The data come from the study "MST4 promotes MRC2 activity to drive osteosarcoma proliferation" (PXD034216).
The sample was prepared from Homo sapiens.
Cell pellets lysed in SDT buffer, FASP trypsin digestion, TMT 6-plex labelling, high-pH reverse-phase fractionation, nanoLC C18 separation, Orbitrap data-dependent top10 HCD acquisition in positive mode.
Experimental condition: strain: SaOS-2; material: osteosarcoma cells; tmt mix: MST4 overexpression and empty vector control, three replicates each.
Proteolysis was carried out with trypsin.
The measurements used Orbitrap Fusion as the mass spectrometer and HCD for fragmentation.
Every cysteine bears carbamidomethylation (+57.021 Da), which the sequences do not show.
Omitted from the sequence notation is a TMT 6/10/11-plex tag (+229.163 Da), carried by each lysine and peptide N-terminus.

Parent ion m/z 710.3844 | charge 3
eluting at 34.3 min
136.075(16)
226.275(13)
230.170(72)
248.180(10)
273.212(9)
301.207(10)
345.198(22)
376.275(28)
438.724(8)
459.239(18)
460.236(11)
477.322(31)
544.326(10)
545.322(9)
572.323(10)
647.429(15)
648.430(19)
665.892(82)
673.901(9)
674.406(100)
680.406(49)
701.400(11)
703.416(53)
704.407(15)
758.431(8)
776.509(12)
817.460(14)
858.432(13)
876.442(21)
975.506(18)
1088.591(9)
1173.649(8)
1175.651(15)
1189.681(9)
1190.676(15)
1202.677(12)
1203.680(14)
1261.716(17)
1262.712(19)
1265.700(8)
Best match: ASGNYAT(-18.01)VISHNPETK (confidence 50%); alternatively AS(-18.01)GNYATVISHNPETK (confidence 40%)
Source protein: Large ribosomal subunit protein uL2 (RPL8, P62917) | Protein positions: 129-144 | Organism: Homo sapiens | Neutral mass: 2128.131 Da
Fragment ions (top candidate): 376.275 y1, 477.322 y2, 703.416 y4, 817.460 y5, 301.207 b1, 876.442 b7, 975.506 b8, 1088.591 b9, 858.432 b7-H2O, 273.212 a1, 136.075 imm. Y, 230.170 intact tag